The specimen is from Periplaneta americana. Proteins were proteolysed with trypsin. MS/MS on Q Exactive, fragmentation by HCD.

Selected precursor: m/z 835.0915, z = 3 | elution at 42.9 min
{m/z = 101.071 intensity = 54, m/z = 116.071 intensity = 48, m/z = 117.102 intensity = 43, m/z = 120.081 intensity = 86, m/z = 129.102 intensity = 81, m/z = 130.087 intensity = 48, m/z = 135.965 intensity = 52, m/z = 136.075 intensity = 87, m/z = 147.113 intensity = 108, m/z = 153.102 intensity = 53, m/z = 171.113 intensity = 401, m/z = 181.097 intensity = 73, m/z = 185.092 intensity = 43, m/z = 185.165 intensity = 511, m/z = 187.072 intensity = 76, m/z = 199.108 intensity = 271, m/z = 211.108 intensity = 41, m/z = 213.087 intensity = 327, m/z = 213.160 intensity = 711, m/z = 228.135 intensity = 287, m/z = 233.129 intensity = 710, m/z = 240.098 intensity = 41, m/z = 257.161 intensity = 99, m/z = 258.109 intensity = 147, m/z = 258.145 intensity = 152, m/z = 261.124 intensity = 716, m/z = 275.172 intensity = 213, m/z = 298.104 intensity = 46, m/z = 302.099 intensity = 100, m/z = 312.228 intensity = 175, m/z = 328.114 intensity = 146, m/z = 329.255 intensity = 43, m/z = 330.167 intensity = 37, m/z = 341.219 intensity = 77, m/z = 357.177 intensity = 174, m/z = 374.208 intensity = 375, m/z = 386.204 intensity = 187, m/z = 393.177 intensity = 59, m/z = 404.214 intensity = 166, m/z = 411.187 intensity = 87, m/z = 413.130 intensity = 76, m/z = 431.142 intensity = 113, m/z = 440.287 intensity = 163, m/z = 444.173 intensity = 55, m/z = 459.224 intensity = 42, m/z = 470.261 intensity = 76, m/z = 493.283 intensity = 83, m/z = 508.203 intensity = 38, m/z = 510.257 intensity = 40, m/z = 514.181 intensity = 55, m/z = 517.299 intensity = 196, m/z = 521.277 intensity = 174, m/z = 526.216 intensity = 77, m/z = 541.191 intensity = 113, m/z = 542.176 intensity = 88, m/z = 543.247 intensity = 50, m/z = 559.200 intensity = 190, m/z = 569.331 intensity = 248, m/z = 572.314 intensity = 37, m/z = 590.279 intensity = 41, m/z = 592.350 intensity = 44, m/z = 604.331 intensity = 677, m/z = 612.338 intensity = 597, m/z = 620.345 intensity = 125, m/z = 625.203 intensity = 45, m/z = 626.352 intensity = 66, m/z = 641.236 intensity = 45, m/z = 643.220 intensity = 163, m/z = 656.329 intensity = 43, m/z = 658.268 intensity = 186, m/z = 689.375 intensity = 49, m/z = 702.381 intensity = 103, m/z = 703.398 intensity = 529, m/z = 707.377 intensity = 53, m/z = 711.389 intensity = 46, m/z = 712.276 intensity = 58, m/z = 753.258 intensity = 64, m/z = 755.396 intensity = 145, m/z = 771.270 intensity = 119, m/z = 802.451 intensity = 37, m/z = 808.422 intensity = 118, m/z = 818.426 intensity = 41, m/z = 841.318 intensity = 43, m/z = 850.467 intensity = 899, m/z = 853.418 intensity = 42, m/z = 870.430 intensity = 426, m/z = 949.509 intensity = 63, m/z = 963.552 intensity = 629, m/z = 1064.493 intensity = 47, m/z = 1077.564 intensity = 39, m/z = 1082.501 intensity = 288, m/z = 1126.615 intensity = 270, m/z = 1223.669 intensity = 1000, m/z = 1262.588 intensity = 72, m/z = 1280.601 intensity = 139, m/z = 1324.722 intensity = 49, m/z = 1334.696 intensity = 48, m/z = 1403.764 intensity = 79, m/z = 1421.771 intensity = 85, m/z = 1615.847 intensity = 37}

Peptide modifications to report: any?
The answer is no.

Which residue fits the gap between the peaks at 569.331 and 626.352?
The difference is 57.021, which corresponds to glycine (G), residue mass 57.021.

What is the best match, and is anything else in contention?
1. VIVQEGEDPDPTPYLFVSLEQK 0.99

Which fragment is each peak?
147.113 -> y_1+ | 275.172 -> y_2+ | 404.214 -> y_3+ | 517.299 -> y_4+ | 604.331 -> y_5+ | 703.398 -> y_6+ | 850.467 -> y_7+ | 963.552 -> y_8+ | 1126.615 -> y_9+ | 1223.669 -> y_10+ | 612.338 -> y_10++ | 1324.722 -> y_11+ | 1421.771 -> y_12+ | 711.389 -> y_12++ | 213.160 -> b_2+ | 312.228 -> b_3+ | 440.287 -> b_4+ | 569.331 -> b_5+ | 626.352 -> b_6+ | 755.396 -> b_7+ | 1082.501 -> b_10+ | 1280.601 -> b_12+ | 129.102 -> y_1-H2O+ | 130.087 -> y_1-NH3+ | 257.161 -> y_2-H2O+ | 258.145 -> y_2-NH3+ | 386.204 -> y_3-H2O+ | 1403.764 -> y_12-H2O+ | 702.381 -> y_12-H2O++ | 1615.847 -> y_14-H2O+ | 808.422 -> y_14-H2O++ | 1064.493 -> b_10-H2O+ | 1262.588 -> b_12-H2O+ | 185.165 -> a_2+ | 171.113 -> int PT-CO | 181.097 -> int PT-H2O | 185.092 -> int DP-CO | 187.072 -> int EG | 199.108 -> int PT | 213.087 -> int DP | 228.135 -> int VQ | 233.129 -> int PY-CO | 240.098 -> int QE-H2O | 258.109 -> int QE | 261.124 -> int PY | 302.099 -> int GED | 328.114 -> int DPD | 330.167 -> int SLE | 341.219 -> int IVQ | 357.177 -> int VQE | 374.208 -> int PYL | 411.187 -> int PDPT | 431.142 -> int EGED | 444.173 -> int QEGE | 459.224 -> int PTPY | 470.261 -> int IVQE | 521.277 -> int PYLF | 620.345 -> int PYLFV | 707.377 -> int PYLFVS | 101.071 -> Imm-Q | 120.081 -> Imm-F | 136.075 -> Imm-Y

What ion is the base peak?
The ion at m/z 1223.669 is y_10+, corresponding to the last 10 residues (PYLFVSLEQK), charge 1+.

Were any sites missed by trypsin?
None.

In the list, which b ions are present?
b2, b3, b4, b5, b6, b7, b10 and b12.